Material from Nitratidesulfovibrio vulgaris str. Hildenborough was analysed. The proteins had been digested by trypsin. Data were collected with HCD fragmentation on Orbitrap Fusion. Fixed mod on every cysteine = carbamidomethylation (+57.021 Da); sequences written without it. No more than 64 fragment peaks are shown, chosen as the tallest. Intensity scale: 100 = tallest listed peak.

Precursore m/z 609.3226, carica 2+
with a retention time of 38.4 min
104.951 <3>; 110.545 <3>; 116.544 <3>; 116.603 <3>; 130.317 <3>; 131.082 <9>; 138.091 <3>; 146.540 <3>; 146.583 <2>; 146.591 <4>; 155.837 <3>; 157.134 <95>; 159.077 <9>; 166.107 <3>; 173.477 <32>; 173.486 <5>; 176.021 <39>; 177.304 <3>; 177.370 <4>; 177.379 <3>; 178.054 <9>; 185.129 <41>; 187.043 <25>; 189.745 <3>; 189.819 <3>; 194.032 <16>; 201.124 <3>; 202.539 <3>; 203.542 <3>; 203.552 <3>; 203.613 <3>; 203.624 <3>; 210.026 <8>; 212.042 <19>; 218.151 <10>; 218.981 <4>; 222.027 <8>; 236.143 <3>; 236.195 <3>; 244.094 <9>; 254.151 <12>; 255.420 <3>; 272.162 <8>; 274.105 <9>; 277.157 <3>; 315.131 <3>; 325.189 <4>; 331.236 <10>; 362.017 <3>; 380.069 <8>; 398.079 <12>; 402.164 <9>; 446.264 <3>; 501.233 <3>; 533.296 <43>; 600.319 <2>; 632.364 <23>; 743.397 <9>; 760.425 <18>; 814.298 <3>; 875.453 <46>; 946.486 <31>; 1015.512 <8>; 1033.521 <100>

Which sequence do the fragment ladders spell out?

Neutral precursor mass: 1216.631 Da, from m/z 609.3226 at charge 2+.

For the y series, read from the C-terminus and start from water plus a proton (19.018):
y2 218.151: +199.133 = a gap that could be A + K
y3 331.236: +113.085 = L/I
y4 446.264: +115.028 = D
y5 533.296: +87.032 = S
y6 632.364: +99.068 = V
y7 760.425: +128.061 = Q
y8 875.453: +115.028 = D
y9 946.486: +71.033 = A
y10 1033.521: +87.035 = S
Step from the last y ion to MH+: 184.12 = a gap that could be A + L/I

Take a proton (1.007) as the start and read the b series from the N-terminus:
b2 185.129: +184.122 = a gap that could be A + L/I
b3 272.162: +87.033 = S

So far the sequence reads {184.122}SADQVSDL{199.133}, with masses in place of the unread parts. L stands for leucine or isoleucine, which have the same mass.

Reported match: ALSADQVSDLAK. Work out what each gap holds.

184.122 Da is AL, whose residues add up to 184.121.
199.133 Da is AK, whose residues add up to 199.132.
Peptide mass: 1216.630 Da (calculated).

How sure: very high
Labelled peaks:
ion	m/z
y2	218.15
y3	331.24
y4	446.26
y5	533.30
y6	632.36
y7	760.43
y8	875.45
y9	946.49
y10	1033.52
b2	185.13
b3	272.16
y2-NH3	201.12
y7-NH3	743.40
y10-H2O	1015.51
b3-H2O	254.15
b4-H2O	325.19
a2	157.13
p-H2O^2	600.32
internal SA-CO	131.08
internal SA	159.08
internal DQ	244.09
internal SAD	274.11
internal ADQ	315.13
internal SADQ	402.16